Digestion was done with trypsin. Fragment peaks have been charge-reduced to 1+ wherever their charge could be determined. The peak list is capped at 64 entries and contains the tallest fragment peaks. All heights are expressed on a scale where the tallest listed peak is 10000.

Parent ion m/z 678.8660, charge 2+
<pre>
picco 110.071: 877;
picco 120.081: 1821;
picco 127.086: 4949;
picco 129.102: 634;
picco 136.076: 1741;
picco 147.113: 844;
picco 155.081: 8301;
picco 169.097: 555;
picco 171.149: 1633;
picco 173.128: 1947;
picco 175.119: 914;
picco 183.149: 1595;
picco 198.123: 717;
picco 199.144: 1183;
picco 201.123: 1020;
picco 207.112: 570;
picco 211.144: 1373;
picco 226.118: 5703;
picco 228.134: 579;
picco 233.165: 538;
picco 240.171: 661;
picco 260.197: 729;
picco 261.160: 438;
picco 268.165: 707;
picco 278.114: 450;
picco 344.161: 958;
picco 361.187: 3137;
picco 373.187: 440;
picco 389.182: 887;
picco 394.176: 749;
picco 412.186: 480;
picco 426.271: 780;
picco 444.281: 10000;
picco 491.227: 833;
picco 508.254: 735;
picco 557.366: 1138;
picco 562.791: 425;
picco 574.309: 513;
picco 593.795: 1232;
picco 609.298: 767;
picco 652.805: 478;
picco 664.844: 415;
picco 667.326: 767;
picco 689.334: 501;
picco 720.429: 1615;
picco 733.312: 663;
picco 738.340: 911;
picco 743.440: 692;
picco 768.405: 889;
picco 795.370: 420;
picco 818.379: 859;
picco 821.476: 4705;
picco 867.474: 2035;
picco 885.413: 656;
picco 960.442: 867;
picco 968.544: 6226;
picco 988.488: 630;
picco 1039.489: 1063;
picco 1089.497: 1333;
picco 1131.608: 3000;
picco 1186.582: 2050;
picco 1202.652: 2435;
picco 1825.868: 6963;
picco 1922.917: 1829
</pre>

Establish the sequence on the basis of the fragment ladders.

The precursor has m/z 678.8660 and charge 2+, which gives a neutral mass of 1355.717 Da.

The y ladder begins at 19.018 (water plus a proton) and is read from the C-terminus:
y1 147.113: +128.095 = K
y2 260.197: +113.084 = L/I
y4 444.281: +184.084 = a gap consistent with P + S
y5 557.366: +113.085 = L/I
y6 720.429: +163.063 = Y
y7 821.476: +101.047 = T
y8 968.544: +147.068 = F
y9 1131.608: +163.064 = Y
y10 1202.652: +71.044 = A
Last y -> MH+ (whole peptide): 154.07 = a gap consistent with G + P

The b series goes from the N-terminus, and its starting value is a proton (1.007):
b2 155.081: +154.074 = a gap consistent with G + P
b3 226.118: +71.037 = A
b4 389.182: +163.064 = Y

Result: <gap 154.074>AYFTYL<gap 184.084>LK, incomplete where a mass is shown. Leu and Ile weigh the same, so both are written L.

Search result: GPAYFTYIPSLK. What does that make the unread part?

The gap of 154.074 is GP, calculated 154.074.
The gap of 184.084 is PS, calculated 184.085.
Calculated mass 1355.713 Da; observed 1355.717 Da.

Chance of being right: 99%
Matched peaks: y4+ 444.28, b2+ 155.08, y8+ 968.54, b3+ 226.12, a2+ 127.09, y7+ 821.48, a4+ 361.19, y9+ 1131.61, y10+ 1202.65, internal SL-CO 173.13, F immonium 120.08, Y immonium 136.08, y6+ 720.43, internal IP-CO 183.15, internal IP 211.14, y5+ 557.37, internal SL 201.12, b4+ 389.18, y1+ 147.11, y4-H2O+ 426.27, internal YFT-H2O 394.18, y2+ 260.20, a3+ 198.12, y1-H2O+ 129.10, internal PA 169.10, internal YFT 412.19